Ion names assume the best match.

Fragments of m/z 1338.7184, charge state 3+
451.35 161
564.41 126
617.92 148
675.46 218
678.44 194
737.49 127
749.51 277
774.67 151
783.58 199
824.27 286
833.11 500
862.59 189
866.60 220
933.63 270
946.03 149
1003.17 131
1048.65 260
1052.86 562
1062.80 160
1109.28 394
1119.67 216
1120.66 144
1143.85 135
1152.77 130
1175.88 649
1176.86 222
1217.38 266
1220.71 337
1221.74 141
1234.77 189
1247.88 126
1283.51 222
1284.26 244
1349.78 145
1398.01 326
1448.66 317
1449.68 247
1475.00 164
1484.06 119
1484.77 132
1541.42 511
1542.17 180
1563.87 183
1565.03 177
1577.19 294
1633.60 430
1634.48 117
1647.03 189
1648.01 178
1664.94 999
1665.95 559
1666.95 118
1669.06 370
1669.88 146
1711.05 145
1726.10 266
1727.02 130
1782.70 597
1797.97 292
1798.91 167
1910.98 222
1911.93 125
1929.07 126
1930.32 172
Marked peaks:
451.35	y1
564.41	y2
678.44	y3
749.51	y4
862.59	y5
933.63	y6
1048.65	y7
1220.71	y9
1563.87	y12
1711.05	y13
1797.97	y14
1910.98	y15
1175.88	y19++
737.49	b1
866.60	b2
1234.77	b6
617.92	b6++
1349.78	b7
675.46	b7++
783.58	b9++
1664.94	b10
833.11	b10++
946.03	b12++
1003.17	b13++
1052.86	b14++
1109.28	b15++
1152.77	b16++
1398.01	b20++
1484.06	b22++
1541.42	b23++
1577.19	b24++
1633.60	b25++
1669.06	b26++
1726.10	b27++
1782.70	b28++
1143.85	b16-H2O++
1217.38	b17-H2O++
1475.00	b22-H2O++
1062.80	y17++ or b4
1119.67	y8 or b5
1221.74	y9 isotope
1565.03	y12 isotope
1665.95	b10 isotope
1798.91	y14 isotope
1911.93	y15 isotope
Rank 1: (tmtpro)-K(tmtpro)EPVGDDESVPENVLSFDDLTADALANLK(tmtpro)
Chance of being right: 99%
Modified residues: a TMTpro tag on the N-terminus, a TMTpro tag on K1 and a TMTpro tag on K29
Chemical formula: C158[13C]21H288N36[15N]6O60
Precursor mass error: +0.8 ppm
Intensity explained: 78%
Bond coverage: 20 of 28
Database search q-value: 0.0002
Taxon: Homo sapiens
Neutral mass: 4013.133 Da
Order taken from the database: P3-D6, E8-S9, P11-E12, D18-L20, T21-A22

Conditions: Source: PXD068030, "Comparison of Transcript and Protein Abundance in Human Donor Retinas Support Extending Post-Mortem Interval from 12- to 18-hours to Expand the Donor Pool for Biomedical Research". Source species: Homo sapiens. Recorded for this sample: material: retina (macular punch inferior to fovea); mixed in multiplex: post-mortem interval 12 h and 18 h, 7 donors; fraction: high pH fraction 27% acetonitrile. The peptides result from digestion with trypsin. Tandem mass spectra were obtained on Orbitrap Eclipse by means of CID fragmentation. Fragment m/z values are accurate only to about 0.5.